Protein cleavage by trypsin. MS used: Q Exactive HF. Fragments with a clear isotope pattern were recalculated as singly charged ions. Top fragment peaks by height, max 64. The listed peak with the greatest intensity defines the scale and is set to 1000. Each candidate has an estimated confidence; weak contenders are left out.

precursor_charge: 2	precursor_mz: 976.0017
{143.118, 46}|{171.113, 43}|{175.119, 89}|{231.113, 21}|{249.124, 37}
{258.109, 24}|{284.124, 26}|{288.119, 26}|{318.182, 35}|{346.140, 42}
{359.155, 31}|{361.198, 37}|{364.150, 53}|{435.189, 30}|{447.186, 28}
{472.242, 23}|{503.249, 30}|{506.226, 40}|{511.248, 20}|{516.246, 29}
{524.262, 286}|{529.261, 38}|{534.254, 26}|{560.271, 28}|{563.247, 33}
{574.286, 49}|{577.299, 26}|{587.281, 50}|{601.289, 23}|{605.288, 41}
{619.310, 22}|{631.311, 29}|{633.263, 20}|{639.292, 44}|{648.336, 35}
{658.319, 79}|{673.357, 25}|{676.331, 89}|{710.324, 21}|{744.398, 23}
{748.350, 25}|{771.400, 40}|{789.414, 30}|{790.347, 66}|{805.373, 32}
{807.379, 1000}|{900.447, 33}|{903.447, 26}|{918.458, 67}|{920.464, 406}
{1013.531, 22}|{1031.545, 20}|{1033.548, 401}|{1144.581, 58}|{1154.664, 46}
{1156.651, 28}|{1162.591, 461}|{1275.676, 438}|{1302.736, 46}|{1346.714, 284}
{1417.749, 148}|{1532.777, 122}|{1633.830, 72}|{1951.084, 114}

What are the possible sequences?
GIFTDAALELLPADYWR
Certainty: 99%

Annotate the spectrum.
807.38 [y6], 1162.59 [y9], 1275.68 [y10], 920.46 [y7], 1033.55 [y8], 524.26 [y3], 1346.71 [y11], 1417.75 [y12], 1532.78 [y13], 676.33 [b7], 175.12 [y1], 658.32 [b7-H2O], 1633.83 [y14], 918.46 [b9], 790.35 [y6-NH3], 1144.58 [y9-H2O], 364.15 [FTD internal], 587.28 [b6-H2O], 143.12 [a2], 639.29 [y4], 171.11 [b2], 346.14 [FTD-H2O internal], 605.29 [b6], 771.40 [b8-H2O], 249.12 [FT internal], 361.20 [y2], 318.18 [b3], 648.34 [a7], 900.45 [b9-H2O], 359.16 [TDAA internal], 435.19 [FTDA internal], 789.41 [b8], 516.25 [b5-H2O], 447.19 [PADY internal], 284.12 [PAD internal], 534.25 [b5], 577.30 [a6], 288.12 [TDA internal], 258.11 [DAA internal], 1013.53 [b10-H2O], 231.11 [FT-H2O internal], 710.32 [y5], 1031.55 [b10]